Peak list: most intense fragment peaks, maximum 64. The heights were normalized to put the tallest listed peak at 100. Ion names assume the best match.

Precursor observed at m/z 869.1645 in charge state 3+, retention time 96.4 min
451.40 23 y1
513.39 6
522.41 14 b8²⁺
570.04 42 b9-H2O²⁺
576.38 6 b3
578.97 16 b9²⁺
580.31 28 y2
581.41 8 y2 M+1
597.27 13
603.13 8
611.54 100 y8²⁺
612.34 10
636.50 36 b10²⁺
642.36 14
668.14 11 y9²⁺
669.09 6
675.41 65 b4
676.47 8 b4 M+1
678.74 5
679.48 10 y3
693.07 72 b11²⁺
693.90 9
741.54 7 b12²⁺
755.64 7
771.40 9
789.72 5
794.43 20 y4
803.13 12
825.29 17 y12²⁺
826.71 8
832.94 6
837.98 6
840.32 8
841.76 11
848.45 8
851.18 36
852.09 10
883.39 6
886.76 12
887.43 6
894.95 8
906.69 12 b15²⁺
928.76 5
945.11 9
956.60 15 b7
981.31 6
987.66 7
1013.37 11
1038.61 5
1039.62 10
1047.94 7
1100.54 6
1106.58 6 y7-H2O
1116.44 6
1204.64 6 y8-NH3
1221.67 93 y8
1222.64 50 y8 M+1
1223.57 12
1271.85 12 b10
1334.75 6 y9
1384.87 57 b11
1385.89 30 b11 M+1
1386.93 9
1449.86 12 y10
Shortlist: {"(+304.21)-GLTVPIASIDIPSGWDVEK(+304.21)": 0.99}
Mods: a TMTpro tag on the N-terminus and a TMTpro tag on K19; Formula: C107[13C]14H195N23[15N]4O35; Calculated monoisotopic mass: 2604.4660 Da; Error: +2.2 ppm; Bonds covered: 12 of 18; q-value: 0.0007; Protein: NAD(P)H-hydrate epimerase (NAXE, Q8NCW5); Protein positions: 209-227; Measured neutral mass: 2604.472 Da

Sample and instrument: Species sampled: Homo sapiens. The sample: material: retina (macular punch inferior to fovea); mixed in multiplex: post-mortem interval 12 h and 18 h, 7 donors; fraction: high pH fraction 90% acetonitrile. The protein sample was treated with trypsin for digestion. These are CID spectra acquired on Orbitrap Eclipse. Fragments were measured at unit resolution, so match them within 0.5 m/z.